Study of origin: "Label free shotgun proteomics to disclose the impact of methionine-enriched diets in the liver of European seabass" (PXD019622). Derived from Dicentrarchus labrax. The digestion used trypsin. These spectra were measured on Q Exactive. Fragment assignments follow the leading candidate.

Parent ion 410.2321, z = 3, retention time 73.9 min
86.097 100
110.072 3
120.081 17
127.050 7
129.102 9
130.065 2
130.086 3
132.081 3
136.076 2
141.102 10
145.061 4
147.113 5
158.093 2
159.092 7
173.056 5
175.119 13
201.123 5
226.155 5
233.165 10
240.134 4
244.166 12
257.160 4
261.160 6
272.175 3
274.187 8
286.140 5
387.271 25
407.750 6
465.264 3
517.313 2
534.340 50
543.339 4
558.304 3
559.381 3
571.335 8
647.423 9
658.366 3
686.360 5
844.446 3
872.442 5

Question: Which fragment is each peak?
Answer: 147.11: y1, 244.17: y2, 407.75: y7++, 465.26: y8++, 558.30: y9++, 129.10: y1-H2O, 130.09: y1-NH3, 226.16: y2-H2O, 272.18: a2, 86.10: Imm-L/I, 120.08: Imm-F, 159.09: Imm-W

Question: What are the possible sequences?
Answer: IWDVRPFAPK
Conf.: 0.99